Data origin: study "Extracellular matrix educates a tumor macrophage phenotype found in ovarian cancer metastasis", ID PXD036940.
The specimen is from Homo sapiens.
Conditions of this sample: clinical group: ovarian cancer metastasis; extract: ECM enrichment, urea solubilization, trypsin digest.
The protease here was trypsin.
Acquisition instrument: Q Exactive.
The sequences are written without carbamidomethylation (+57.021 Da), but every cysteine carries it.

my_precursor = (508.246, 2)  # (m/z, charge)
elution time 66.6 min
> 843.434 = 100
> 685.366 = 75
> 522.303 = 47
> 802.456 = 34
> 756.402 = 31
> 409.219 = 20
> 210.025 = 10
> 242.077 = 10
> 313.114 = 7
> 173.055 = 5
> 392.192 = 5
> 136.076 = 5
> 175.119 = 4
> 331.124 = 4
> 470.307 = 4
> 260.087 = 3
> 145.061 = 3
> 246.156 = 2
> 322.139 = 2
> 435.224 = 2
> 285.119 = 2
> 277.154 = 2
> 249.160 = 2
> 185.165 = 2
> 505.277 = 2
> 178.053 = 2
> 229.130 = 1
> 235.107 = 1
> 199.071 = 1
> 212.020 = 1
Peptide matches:
1. [+43.0058]-ESAYLYAR [90%]
Molecular formula: C45H66N12O15 | Theoretical neutral mass: 1014.4771 Da | Matched intensity: 86% | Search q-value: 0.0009 | From protein: Mimecan (OGN, P20774) | Precursor neutral mass: 1014.477 Da | Order not shown by the fragments: none
Fragment assignments:
> 843.434 = 100 "y7"
> 685.366 = 75 "y5"
> 522.303 = 47 "y4"
> 802.456 = 34 "?"
> 756.402 = 31 "y6"
> 409.219 = 20 "y3"
> 210.025 = 10 "?"
> 242.077 = 10 "b2-18"
> 313.114 = 7 "b3-18"
> 173.055 = 5 "b1"
> 392.192 = 5 "y3-17"
> 136.076 = 5 "immonium Y"
> 175.119 = 4 "y1"
> 331.124 = 4 "b3"
> 470.307 = 4 "?"
> 260.087 = 3 "b2"
> 145.061 = 3 "a1"
> 246.156 = 2 "y2"
> 322.139 = 2 "internal SAY"
> 435.224 = 2 "internal SAYL"
> 285.119 = 2 "?"
> 277.154 = 2 "internal YL"
> 249.160 = 2 "internal YL-28"
> 185.165 = 2 "?"
> 505.277 = 2 "y4-17"
> 178.053 = 2 "?"
> 229.130 = 1 "y2-17"
> 235.107 = 1 "internal AY"
> 199.071 = 1 "?"
> 212.020 = 1 "?"